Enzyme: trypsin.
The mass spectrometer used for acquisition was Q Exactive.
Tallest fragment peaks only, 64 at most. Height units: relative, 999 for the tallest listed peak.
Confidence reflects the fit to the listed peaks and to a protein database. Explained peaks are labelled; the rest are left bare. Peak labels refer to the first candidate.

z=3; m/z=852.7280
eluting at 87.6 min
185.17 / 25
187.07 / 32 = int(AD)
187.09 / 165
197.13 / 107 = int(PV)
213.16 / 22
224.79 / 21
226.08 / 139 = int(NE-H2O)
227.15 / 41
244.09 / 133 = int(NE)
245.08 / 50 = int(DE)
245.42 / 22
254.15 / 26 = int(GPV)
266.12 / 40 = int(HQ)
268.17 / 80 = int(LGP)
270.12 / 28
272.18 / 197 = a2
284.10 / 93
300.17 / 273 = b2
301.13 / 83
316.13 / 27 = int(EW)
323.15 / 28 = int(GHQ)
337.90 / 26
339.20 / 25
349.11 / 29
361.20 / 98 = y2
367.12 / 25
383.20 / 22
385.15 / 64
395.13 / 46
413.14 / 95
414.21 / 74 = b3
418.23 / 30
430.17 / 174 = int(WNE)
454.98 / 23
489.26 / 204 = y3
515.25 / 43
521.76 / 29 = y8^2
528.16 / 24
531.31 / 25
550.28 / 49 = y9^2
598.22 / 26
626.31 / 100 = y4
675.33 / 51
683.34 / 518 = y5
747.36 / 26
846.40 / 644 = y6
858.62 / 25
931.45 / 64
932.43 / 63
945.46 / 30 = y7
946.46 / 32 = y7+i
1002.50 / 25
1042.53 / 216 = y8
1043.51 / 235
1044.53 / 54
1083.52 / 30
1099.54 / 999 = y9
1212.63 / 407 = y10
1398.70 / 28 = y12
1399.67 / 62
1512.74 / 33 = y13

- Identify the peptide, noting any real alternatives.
  * IWNEWADENGELGPVYGHQWR (prob. 0.99)